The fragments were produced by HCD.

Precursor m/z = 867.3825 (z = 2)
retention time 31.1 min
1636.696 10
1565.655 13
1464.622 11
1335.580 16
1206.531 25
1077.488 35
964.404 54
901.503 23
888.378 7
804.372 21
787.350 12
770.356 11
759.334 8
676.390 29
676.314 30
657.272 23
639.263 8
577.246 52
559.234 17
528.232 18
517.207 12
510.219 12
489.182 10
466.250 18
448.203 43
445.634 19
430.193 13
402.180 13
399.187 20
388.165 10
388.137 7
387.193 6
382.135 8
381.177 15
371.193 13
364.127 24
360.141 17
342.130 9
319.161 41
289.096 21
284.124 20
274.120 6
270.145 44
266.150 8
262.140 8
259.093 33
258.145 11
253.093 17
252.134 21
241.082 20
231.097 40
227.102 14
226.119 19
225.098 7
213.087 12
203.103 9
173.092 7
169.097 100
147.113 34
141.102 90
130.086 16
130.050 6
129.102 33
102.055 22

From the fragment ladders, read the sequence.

The 2+ precursor ion, m/z 867.3825, has neutral mass 1732.750 Da.

Beginning at water plus a proton (19.018), read the y ions from the C-terminus:
y1 147.113: +128.095 = K
y2 262.140: +115.027 = D
y3 319.161: +57.021 = G
y4 448.203: +129.042 = E
y5 577.246: +129.043 = E
y6 676.314: +99.068 = V
y7 804.372: +128.058 = Q
y8 964.404: +160.032 = C(+57.02)
y9 1077.488: +113.084 = L/I
y10 1206.531: +129.043 = E
y11 1335.580: +129.049 = E
y12 1464.622: +129.042 = E
y13 1565.655: +101.033 = T
y14 1636.696: +71.041 = A
From: last y ion; to: whole peptide (MH+); difference: 97.06 = P

b ions read from the N-terminal end; the starting point is a proton (1.007):
b2 169.097: +168.090 = a gap that may be A + P (this step gives no order)
b3 270.145: +101.048 = T
b4 399.187: +129.042 = E
b5 528.232: +129.045 = E
b6 657.272: +129.040 = E
b7 770.356: +113.084 = L/I

PATEEELC[Carbamidomethyl]QVEEGDK matches; calculated mass 1732.746 Da. Telling L from I takes more than these masses.

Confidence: almost certain
Peak annotations: 102.06 -> imm(E); 129.10 -> y1-H2O; 130.09 -> y1-NH3; 141.10 -> a2; 147.11 -> y1; 169.10 -> b2; 173.09 -> AT internal; 203.10 -> TE-CO internal; 213.09 -> TE-H2O internal; 231.10 -> TE internal; 241.08 -> EE-H2O internal; 252.13 -> b3-H2O; 259.09 -> EE internal; 262.14 -> y2; 270.15 -> b3; 274.12 -> LC[Carbamidomethyl] internal; 289.10 -> C[Carbamidomethyl]Q internal; 319.16 -> y3; 342.13 -> TEE-H2O internal; 360.14 -> TEE internal; 371.19 -> a4; 381.18 -> b4-H2O; 388.14 -> EEE internal; 388.17 -> C[Carbamidomethyl]QV internal; 399.19 -> b4; 402.18 -> LC[Carbamidomethyl]Q internal; 430.19 -> y4-H2O; 448.20 -> y4; 489.18 -> TEEE internal; 510.22 -> b5-H2O; 517.21 -> C[Carbamidomethyl]QVE internal; 528.23 -> b5; 559.23 -> y5-H2O; 577.25 -> y5; 639.26 -> b6-H2O; 657.27 -> b6; 676.31 -> y6; 770.36 -> b7; 787.35 -> y7-NH3; 804.37 -> y7; 964.40 -> y8; 1077.49 -> y9; 1206.53 -> y10; 1335.58 -> y11; 1464.62 -> y12; 1565.66 -> y13; 1636.70 -> y14